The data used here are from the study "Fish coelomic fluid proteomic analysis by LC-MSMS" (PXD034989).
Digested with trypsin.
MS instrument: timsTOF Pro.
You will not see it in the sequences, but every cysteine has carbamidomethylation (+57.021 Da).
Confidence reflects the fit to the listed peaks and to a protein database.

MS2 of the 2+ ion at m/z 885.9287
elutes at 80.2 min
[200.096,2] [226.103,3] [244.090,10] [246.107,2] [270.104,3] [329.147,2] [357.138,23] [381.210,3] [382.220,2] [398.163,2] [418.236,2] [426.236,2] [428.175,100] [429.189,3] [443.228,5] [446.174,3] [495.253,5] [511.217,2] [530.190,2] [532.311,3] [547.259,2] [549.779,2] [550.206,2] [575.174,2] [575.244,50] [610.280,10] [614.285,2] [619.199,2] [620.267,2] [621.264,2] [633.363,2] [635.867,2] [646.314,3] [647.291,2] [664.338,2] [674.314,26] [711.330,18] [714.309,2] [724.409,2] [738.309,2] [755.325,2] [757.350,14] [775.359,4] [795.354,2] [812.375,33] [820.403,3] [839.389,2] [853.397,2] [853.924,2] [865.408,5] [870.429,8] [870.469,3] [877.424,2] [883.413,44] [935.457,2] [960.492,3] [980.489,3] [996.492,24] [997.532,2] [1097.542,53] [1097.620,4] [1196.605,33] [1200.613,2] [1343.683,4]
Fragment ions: 428.175 (b4) | 1097.542 (y10) | 575.244 (b5) | 883.413 (y8) | 812.375 (y7) | 1196.605 (y11) | 674.314 (b6) | 996.492 (y9) | 357.138 (b3) | 711.330 (y6) | 757.350 (b7-H2O) | 610.280 (y5) | 244.090 (DQ internal) | 870.429 (b8-H2O) | 495.253 (y4) | 865.408 (y8-H2O) | 1343.683 (y12) | 775.359 (b7) | 820.403 (y15-H2O++) | 381.210 (y3) | 646.314 (a6) | 877.424 (precursor-NH3++) | 329.147 (a3) | 795.354 (y7-NH3)
Top hit: [+42.0106]-ADQAFVTLATTDNYAK, probability 99%
Elemental formula: C78H119N19O28; Mass error: -2.5 ppm; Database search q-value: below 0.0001; Precursor neutral mass: 1769.843 Da; Residues whose order the peaks leave open: A1-Q3, Y14-K16